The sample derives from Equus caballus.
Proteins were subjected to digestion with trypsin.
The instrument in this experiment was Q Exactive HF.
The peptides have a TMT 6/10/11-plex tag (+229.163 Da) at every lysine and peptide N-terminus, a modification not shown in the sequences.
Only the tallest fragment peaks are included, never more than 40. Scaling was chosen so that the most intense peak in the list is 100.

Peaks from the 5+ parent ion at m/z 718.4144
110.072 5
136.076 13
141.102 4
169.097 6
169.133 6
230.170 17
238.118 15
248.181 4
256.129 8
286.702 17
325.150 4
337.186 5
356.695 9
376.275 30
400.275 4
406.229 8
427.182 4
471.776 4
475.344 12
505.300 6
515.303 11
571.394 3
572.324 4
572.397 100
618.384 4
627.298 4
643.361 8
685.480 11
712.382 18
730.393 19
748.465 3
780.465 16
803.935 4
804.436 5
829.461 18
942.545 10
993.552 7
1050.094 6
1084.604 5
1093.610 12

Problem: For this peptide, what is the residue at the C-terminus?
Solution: K, lysine.

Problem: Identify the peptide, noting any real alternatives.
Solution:
1) AVDQSVLLM(ox)KPEAELSPASVYSLLPVK (firm, 99%)

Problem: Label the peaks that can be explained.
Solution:
376.275,y1
475.344,y2
572.397,y3
286.702,y3++
685.480,y4
400.275,b2
515.303,b3
643.361,b4
730.393,b5
829.461,b6
942.545,b7
780.465,b10++
993.552,b14++
1050.094,b15++
1093.610,b16++
712.382,b5-H2O
1084.604,b16-H2O++
141.102,internal PA-CO
169.097,internal PA
238.118,internal SPA-H2O
256.129,internal SPA
427.182,internal PEAE
505.300,internal M(ox)K
618.384,internal LM(ox)K
627.298,internal PEAELS
136.076,imm. Y
230.170,tag ion

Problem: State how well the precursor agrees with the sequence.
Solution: Calc. m/z 718.4174, error -4.1 ppm.